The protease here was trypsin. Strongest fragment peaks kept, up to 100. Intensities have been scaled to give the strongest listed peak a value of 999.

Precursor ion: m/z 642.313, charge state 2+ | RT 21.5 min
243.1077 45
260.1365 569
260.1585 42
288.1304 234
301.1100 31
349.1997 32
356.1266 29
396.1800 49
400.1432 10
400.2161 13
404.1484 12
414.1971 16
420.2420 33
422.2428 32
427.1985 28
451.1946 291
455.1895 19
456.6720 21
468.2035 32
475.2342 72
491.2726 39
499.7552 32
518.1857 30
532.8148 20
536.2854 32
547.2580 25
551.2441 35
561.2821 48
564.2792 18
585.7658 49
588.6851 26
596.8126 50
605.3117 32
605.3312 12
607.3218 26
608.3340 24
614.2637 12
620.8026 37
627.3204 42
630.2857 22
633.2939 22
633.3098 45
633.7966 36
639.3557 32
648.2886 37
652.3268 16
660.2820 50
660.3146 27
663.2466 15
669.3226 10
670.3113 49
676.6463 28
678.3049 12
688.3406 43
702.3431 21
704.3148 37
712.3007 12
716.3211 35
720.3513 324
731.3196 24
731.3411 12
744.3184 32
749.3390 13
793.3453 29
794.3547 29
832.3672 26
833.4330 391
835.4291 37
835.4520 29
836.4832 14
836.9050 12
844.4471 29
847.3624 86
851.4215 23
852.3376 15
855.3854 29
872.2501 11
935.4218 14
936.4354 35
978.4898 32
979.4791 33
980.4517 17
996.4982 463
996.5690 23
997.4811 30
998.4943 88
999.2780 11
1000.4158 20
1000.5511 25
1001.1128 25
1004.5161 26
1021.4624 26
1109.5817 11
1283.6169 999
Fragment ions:
  349.1997 y3 +TTK
  420.2420 y4 +A
  491.2726 y5 +A
  605.3312 y6 +N
  720.3513 y7 +D
  833.4330 y8 +L
  996.4982 y9 +Y
  1109.5817 y10 +I
  288.1304 b2 +[+43.0058]-MI
  451.1946 b3 +Y
  564.2792 b4 +L
  793.3453 b6 +DN
  935.4218 b8 +AA
  702.3431 y7-H2O
  978.4898 y9-H2O
  979.4791 y9-NH3
  847.3624 b7-NH3
  260.1365 a2
  536.2854 a4
  633.3098 prec-H2O 2+
  633.7966 prec-NH3 2+
  1283.6169 prec
  301.1100 int. DNA
  414.1971 int. LDNA
  794.3547 b6 iso1
Ranking:
* [+43.0058]-MIYLDNAATTK, favoured, 70%